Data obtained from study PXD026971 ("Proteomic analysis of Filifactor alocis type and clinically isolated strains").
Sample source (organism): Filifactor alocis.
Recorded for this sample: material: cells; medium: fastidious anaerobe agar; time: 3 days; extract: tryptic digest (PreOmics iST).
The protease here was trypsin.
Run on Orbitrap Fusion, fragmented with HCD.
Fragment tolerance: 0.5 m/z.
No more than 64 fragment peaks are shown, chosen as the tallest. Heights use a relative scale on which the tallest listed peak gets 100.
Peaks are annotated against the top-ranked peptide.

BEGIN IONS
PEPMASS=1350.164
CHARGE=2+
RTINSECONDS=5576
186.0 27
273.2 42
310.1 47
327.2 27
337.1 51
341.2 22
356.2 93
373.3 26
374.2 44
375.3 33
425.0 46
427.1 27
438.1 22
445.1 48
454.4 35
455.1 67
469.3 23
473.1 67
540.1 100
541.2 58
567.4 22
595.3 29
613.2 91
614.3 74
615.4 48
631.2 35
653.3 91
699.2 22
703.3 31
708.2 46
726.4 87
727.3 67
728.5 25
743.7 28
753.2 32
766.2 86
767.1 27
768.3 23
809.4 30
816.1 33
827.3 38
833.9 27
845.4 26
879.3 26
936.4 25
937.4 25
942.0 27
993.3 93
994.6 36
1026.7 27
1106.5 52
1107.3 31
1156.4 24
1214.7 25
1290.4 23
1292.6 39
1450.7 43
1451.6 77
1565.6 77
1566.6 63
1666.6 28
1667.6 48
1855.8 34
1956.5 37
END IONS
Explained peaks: y2 +YK (310.1), y3 +D (425.0), y4 +D (540.1), y5 +L (653.3), y6 +L (766.2), y7 +L (879.3), y8 +G (936.4), y9 +G (993.3), y10 +L (1106.5), y12 +GE (1292.6), y14 +GT (1450.7), y15 +D (1565.6), y16 +T (1666.6), y16++ (833.9), b3 +SGQ (273.2), b4 +T (374.2), b5 +V (473.1), b7 +GT (631.2), b9 +IT (845.4), b5-H2O (455.1), b7-H2O (613.2), b9-H2O (827.3), a5 (445.1), y6 iso1 (767.1), y10 iso1 (1107.3), y15 iso1 (1566.6)
Leading candidate: SGQTVGTITSTTDGTGELGGLLLDDYK (almost certain)
Mods: none
Calculated monoisotopic mass: 2698.3185 Da
Explained intensity: 49%
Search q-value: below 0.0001